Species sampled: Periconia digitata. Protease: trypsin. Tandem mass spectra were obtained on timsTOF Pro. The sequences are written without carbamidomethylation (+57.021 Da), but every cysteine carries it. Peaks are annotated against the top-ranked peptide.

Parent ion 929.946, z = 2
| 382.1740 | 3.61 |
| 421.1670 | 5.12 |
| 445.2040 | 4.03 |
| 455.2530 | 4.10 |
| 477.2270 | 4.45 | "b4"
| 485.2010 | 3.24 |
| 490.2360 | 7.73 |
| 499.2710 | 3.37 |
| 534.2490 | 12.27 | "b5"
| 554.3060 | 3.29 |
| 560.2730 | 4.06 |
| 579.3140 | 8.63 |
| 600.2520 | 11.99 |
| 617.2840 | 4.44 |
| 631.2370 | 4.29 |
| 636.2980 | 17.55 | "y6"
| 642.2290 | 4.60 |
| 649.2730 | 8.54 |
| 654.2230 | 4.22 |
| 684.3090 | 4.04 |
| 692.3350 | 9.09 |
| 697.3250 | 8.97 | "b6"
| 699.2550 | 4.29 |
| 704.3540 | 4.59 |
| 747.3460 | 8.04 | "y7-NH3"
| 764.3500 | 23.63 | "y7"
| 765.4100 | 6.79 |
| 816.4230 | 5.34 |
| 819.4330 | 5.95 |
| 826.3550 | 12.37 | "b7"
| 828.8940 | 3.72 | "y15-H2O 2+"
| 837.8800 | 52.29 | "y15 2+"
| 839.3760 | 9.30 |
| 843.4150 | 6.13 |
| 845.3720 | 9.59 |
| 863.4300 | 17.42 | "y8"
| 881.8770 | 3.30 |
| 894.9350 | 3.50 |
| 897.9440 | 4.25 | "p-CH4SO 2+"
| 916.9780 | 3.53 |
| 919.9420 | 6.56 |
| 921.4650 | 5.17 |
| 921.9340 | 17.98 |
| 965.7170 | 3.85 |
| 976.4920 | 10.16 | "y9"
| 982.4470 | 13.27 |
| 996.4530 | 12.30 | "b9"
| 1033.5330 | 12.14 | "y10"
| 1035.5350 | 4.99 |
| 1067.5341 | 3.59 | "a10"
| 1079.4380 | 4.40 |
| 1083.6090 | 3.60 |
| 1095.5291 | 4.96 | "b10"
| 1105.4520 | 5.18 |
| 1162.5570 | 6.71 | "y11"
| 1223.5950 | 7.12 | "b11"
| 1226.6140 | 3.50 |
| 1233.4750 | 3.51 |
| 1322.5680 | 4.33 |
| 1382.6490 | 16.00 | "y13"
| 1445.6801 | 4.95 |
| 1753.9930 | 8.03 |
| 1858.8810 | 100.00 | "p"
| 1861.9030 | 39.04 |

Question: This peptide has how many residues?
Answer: Residues: 17.

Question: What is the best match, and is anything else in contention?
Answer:
  AIYEGYEGLVQGGDM(ox)IK (prob. 0.99)

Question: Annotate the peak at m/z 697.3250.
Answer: mz=697.3250; ion=b6; description=the first 6 residues (AIYEGY), charge 1+

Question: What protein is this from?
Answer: ATP-dependent 6-phosphofructokinase (PDIGIT_LOCUS13410, A0A9W4XTN0), residues 49 to 65.

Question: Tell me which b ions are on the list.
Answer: b4, b5, b6, b7, b9, b10 and b11.